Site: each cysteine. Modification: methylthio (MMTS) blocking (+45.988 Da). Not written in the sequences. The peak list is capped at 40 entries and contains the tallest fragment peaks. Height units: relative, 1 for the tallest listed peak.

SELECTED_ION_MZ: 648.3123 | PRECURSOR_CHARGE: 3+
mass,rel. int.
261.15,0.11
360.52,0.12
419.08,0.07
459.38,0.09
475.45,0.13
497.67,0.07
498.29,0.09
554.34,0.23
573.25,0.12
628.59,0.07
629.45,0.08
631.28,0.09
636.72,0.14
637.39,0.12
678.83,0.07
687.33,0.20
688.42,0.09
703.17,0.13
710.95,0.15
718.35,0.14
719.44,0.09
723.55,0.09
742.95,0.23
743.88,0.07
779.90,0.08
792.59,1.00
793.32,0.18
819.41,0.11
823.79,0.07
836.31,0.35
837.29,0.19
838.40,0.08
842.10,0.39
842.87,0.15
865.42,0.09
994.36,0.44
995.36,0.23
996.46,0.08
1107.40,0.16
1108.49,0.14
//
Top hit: LPGVMGYFEICNNVVNK [secure, 99%]
Modified residues: only the fixed ones; Calculated mass: 1941.9151 Da; Matched intensity: 74%; Bonds covered: 10 of 16; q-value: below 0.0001; Precursor neutral mass: 1941.915 Da; Order not shown by the fragments: L1-M5, G6-Y7, N16-K17
Annotated peaks:
261.15 → y2
459.38 → y4
573.25 → y5
687.33 → y6
836.31 → y7
475.45 → y8 2+
723.55 → y12 2+
498.29 → b5
718.35 → b7
865.42 → b8
994.36 → b9
497.67 → b9 2+
1107.40 → b10
554.34 → b10 2+
628.59 → b11 2+
742.95 → b13 2+
792.59 → b14 2+
842.10 → b15 2+
819.41 → y7-NH3
779.90 → y13-H2O 2+
688.42 → y6 isotope
837.29 → y7 isotope
995.36 → b9 isotope
1108.49 → b10 isotope

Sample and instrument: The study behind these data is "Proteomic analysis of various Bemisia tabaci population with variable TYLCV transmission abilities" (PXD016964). Sample organism: Bemisia tabaci. Recorded for this sample: material: whole adult insects; medium: cotton seedlings. enzyme=trypsin. For these measurements the instrument was LTQ Orbitrap Velos. MS2 resolution: low (0.5 m/z tolerance).